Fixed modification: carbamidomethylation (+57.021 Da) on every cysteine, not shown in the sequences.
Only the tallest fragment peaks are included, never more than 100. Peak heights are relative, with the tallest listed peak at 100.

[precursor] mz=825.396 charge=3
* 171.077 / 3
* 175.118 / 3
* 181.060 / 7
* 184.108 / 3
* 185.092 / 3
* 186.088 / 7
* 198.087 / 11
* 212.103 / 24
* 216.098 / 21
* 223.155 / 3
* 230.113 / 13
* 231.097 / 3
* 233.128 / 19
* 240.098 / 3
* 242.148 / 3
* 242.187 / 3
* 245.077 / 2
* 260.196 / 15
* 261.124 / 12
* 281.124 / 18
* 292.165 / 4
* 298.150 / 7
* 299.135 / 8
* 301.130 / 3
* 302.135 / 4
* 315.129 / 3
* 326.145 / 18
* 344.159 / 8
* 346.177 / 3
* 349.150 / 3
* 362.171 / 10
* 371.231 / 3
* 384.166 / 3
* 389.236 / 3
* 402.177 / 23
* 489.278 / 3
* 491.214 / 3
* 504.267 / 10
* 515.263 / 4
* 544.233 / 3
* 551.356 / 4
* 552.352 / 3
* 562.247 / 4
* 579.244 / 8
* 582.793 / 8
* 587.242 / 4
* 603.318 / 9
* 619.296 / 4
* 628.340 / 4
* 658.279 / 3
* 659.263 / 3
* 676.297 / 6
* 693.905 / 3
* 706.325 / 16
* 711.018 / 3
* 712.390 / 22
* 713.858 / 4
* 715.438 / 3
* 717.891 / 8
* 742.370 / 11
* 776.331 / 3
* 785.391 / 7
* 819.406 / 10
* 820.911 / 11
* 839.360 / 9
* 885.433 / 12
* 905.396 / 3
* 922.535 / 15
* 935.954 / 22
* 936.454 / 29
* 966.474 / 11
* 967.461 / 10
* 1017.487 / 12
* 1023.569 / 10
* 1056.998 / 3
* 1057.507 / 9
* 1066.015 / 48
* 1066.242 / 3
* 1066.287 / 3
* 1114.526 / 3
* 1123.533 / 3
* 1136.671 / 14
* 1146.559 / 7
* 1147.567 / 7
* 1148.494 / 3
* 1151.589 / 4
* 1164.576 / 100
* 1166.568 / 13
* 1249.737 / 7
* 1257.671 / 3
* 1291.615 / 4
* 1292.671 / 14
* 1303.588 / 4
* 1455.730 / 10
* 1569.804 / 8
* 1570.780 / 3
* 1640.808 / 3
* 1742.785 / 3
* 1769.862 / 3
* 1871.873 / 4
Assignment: GATNPYTEANYKPTFLSDDELK - 99%
Formula: C110H164N26O39
Theoretical neutral mass: 2473.1649 Da
Explained intensity: 65%
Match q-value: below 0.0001
Neutral mass: 2473.166 Da
Order not shown by the fragments: G1-T3, P13-T14, L21-K22
Labelled peaks: y2 (260.196) | y3 (389.236) | y4 (504.267) | y5 (619.296) | y6 (706.325) | y7 (819.406) | y8 (966.474) | y10 (1164.576) | y10++ (582.793) | y11 (1292.671) | y12 (1455.730) | y13++ (785.391) | y14 (1640.808) | y14++ (820.911) | y15 (1769.862) | y15++ (885.433) | y16++ (935.954) | y17++ (1017.487) | y18++ (1066.015) | b3 (230.113) | b4 (344.159) | b9 (905.396) | y2-H2O (242.187) | y3-H2O (371.231) | y10-H2O (1146.559) | y18-H2O++ (1056.998) | y18-NH3++ (1057.507) | y19-NH3++ (1114.526) | b3-H2O (212.103) | b4-H2O (326.145) | b6-NH3 (587.242) | internal-AN (186.088) | internal-TN-H2O (198.087) | internal-TN (216.098) | internal-TE (231.097) | internal-PY-CO (233.128) | internal-DE (245.077) | internal-PY (261.124) | internal-YK (292.165) | internal-TEA (302.135) | internal-EAN (315.129) | internal-PTF (346.177) | internal-ANY (349.150) | internal-PYT (362.171) | internal-PYTE (491.214) | internal-PYTEA (562.247) | internal-PYTEAN (676.297) | y16++ M+1 (936.454) | y10-H2O M+1 (1147.567)
Likely also present: TYHILTPLPPEELK/2 at m/z 825.96, with b3 (402.177) | b4 (515.263) | b5 (628.340) | y6 (712.390) | y9 (1023.569) | y11 (1249.737)

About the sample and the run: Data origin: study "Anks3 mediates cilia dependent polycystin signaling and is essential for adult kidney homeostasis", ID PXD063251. Origin (species): Mus musculus. The digestion used trypsin. The instrument used was Q Exactive Plus.